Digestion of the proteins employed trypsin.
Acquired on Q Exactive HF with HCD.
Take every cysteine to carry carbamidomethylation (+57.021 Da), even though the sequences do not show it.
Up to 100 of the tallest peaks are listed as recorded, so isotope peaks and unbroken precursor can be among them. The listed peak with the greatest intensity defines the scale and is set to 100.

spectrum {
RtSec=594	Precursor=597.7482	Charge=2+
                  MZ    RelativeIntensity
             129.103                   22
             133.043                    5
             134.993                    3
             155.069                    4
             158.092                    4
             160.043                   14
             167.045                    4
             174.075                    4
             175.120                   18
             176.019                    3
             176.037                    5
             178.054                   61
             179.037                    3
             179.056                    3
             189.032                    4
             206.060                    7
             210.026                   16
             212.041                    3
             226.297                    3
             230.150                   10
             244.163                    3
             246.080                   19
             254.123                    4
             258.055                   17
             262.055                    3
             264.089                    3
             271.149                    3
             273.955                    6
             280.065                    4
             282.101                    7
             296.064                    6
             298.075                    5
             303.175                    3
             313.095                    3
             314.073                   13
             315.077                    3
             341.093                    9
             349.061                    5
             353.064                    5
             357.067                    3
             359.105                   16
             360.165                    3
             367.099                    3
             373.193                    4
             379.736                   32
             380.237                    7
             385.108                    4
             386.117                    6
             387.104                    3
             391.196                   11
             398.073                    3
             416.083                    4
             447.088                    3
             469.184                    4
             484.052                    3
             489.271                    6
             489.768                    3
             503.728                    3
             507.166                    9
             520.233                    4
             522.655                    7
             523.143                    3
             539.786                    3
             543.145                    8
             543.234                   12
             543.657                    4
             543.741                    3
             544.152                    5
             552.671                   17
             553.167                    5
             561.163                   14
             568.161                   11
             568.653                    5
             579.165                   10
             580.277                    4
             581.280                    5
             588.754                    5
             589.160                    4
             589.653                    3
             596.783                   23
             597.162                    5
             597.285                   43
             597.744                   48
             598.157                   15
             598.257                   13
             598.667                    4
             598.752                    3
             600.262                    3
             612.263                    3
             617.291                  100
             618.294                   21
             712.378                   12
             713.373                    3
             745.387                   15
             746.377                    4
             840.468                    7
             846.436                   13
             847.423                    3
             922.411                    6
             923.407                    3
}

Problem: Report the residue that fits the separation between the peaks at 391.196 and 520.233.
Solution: The residue matching the gap of 129.037 is glutamate (E), residue mass 129.043.

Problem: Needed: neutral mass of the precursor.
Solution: A neutral mass of 1193.482 Da follows from (m/z − 1.00728) × 2.

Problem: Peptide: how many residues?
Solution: A total of 9 residues.

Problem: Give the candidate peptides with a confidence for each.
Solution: [Formyl]-CCTKPESER - fairly high, 90%

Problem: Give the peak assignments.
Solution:
* 617.291 = y5
* 597.744 = precursor²⁺
* 618.294 = y5 M+1
* 175.120 = y1
* 745.387 = y6
* 846.436 = y7
* 391.196 = y3
* 588.754 = precursor-H2O²⁺
* 133.043 = imm. C(cam)
* 349.061 = b2
* 158.092 = y1-NH3
* 189.032 = b1
* 520.233 = y4
* 373.193 = y6²⁺
* 503.728 = y8²⁺
* 600.262 = y5-NH3

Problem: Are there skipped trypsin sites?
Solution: Zero missed sites.

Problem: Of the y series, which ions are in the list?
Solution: y1, y3, y4, y5, y6, y7 and y8.

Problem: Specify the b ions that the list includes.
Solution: b1 and b2.

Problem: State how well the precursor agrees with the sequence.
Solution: Against the calculated m/z of 597.7475, the error is +1.1 ppm.